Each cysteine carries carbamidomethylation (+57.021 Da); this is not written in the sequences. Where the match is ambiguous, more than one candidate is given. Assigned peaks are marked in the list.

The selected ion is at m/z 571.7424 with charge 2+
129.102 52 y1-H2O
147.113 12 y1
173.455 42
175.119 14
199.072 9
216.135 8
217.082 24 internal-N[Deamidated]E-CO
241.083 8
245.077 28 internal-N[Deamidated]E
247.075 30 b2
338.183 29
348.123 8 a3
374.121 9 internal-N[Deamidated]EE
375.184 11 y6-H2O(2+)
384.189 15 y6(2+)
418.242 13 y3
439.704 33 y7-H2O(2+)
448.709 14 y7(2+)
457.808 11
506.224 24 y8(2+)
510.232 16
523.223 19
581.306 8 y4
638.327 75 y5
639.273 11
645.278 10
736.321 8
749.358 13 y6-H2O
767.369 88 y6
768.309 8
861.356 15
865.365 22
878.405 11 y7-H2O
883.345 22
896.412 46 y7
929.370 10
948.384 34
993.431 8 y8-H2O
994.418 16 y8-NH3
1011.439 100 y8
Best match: MN[Deamidated]EEGYRDK
Confidence: high, 99%
Also possible: none
Mods: deamidation on N2 | Chemical formula: C46H71N13O19S | Theoretical neutral mass: 1141.4710 Da | Matched intensity: 68% | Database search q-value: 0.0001 | Protein's organism: Fusobacterium nucleatum | Measured neutral mass: 1141.470 Da | Order taken from the database: R7-D8

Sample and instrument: The specimen is from Fusobacterium nucleatum subsp. nucleatum ATCC 23726. Sample details: strain: ATCC 23726; material: cells; genome: NZ_CP028109.1. Proteolysis: trypsin. Acquisition: HCD on Orbitrap Fusion.